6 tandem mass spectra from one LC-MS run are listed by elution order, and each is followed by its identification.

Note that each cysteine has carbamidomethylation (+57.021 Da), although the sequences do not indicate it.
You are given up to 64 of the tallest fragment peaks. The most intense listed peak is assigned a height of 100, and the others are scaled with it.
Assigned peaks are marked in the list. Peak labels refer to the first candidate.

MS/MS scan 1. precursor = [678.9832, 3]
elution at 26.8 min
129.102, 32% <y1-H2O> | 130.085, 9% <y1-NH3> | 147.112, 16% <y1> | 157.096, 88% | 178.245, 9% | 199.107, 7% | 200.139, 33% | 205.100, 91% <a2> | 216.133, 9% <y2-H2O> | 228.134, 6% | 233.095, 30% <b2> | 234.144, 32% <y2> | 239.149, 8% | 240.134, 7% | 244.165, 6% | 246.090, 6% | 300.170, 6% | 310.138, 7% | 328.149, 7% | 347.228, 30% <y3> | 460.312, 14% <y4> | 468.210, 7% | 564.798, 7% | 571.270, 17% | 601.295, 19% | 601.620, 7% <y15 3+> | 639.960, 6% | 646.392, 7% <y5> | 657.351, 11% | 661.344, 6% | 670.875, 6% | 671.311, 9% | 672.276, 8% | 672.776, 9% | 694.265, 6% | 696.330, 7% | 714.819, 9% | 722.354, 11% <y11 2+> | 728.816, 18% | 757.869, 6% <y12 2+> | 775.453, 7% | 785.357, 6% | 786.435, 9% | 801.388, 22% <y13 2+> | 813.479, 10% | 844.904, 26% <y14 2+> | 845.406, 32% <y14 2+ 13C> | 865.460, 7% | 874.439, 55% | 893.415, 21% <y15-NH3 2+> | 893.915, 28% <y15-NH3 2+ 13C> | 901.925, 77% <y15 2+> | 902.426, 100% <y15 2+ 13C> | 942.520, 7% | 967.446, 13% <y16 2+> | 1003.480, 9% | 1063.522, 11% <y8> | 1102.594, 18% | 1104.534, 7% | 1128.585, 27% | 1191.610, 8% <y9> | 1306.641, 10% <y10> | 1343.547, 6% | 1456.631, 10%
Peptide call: TMNSSAHDKCEQWIISK
Conf.: high

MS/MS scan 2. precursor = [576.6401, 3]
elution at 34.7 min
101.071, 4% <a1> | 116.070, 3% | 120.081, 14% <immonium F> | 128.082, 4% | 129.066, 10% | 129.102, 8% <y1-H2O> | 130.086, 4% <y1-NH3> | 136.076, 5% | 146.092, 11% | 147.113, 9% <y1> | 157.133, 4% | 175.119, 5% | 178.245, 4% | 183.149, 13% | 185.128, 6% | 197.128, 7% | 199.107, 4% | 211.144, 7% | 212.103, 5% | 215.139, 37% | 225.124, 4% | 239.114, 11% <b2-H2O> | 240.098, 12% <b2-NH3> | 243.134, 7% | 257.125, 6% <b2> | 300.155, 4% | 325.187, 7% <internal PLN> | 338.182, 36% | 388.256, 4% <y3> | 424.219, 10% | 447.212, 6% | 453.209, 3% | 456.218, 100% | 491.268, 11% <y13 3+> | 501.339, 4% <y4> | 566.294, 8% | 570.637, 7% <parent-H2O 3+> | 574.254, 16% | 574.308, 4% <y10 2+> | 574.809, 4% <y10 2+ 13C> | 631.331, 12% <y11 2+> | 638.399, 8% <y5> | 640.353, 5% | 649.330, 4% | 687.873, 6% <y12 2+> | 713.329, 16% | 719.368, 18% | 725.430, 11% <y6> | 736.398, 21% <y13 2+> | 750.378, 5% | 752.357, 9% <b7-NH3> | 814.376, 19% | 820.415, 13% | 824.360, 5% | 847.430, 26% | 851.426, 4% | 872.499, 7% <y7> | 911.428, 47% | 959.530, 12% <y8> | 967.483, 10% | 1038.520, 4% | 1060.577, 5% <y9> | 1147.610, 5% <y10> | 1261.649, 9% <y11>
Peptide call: QQPLNSTSFSHLQLK
Conf.: high
Probably mixed in: EIPTM(ox)LDYR/2 at m/z 577.28, with 175.119 [y1], 243.134 [b2], 338.182 [y2], 453.209 [y3], 566.294 [y4], 713.329 [y5], 814.376 [y6], 911.428 [y7]

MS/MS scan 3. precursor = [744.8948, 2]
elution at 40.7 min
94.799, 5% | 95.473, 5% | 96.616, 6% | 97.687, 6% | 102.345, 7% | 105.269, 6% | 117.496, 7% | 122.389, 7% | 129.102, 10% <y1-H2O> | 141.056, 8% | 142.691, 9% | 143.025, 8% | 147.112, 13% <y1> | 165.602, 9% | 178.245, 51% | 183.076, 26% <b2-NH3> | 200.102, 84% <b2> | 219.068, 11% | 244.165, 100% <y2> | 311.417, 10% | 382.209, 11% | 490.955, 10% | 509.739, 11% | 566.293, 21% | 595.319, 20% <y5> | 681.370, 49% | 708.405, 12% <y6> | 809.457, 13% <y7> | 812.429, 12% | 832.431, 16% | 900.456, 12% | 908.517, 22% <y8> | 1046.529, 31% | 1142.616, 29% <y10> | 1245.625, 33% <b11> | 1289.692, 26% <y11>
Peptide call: AQFSFVTLHVDPK
Conf.: high

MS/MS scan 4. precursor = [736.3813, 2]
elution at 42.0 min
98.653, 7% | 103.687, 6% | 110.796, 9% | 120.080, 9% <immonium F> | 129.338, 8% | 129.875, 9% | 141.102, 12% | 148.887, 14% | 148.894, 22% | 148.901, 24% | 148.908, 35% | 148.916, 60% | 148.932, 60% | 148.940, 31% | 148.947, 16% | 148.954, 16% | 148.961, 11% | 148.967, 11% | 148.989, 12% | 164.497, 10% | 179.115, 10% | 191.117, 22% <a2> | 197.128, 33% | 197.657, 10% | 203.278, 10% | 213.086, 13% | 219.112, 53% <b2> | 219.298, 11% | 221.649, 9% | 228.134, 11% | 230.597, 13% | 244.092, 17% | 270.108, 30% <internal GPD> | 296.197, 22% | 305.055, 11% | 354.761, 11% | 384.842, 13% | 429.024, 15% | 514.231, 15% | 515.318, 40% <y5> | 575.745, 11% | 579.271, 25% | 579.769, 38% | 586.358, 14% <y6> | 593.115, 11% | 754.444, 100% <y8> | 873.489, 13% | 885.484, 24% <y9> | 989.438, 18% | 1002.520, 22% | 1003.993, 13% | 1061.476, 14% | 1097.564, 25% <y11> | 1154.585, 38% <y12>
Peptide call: AFVGPDMPAAPTGLK
Conf.: high

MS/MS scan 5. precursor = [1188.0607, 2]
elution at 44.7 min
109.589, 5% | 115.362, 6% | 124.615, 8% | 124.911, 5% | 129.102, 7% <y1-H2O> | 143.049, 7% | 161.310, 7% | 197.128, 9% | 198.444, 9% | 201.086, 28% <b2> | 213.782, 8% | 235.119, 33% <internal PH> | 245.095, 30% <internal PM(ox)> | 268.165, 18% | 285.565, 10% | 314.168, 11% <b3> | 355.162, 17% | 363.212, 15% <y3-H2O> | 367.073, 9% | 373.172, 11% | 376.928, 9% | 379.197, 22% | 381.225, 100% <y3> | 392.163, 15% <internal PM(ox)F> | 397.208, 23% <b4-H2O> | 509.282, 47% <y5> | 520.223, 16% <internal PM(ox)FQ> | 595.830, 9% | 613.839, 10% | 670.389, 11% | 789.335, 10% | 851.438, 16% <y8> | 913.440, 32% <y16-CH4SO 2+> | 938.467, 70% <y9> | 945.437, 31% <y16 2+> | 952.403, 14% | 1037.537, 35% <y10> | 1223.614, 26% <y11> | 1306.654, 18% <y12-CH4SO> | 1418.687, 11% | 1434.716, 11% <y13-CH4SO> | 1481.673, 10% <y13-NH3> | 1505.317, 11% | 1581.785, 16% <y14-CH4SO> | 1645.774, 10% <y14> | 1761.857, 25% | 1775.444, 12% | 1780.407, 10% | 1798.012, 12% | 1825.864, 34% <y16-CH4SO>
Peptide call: EALTAPM(ox)FQM(ox)WVSENVGAPHK
Conf.: high

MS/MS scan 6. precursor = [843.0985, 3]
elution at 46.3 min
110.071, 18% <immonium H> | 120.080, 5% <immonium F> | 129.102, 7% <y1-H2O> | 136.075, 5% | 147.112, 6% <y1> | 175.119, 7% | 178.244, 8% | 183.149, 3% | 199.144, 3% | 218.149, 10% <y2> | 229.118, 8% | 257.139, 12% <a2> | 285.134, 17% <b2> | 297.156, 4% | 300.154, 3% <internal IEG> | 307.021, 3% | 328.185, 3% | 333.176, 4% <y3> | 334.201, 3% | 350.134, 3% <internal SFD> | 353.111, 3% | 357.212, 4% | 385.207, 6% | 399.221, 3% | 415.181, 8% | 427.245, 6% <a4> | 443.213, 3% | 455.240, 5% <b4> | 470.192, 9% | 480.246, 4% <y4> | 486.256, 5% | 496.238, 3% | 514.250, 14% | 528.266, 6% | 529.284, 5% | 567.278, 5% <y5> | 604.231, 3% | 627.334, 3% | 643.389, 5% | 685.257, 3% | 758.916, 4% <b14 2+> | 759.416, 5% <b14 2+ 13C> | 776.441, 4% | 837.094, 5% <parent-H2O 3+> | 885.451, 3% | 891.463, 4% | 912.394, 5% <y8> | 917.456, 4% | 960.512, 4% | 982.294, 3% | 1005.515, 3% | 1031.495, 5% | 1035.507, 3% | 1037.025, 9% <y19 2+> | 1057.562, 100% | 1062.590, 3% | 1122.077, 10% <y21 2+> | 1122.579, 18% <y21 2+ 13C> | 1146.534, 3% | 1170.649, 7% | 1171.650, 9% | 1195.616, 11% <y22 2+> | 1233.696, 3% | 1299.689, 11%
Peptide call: HFGLPIRPLIEGADVSEESFDAK
Conf.: fairly high

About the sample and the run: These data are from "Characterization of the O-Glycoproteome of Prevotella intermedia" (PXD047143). Taxonomy: Prevotella intermedia ATCC 25611 = DSM 20706. Conditions of this sample: strain: ATCC 25611. The protease used was trypsin. The instrument in this experiment was Orbitrap Fusion Lumos.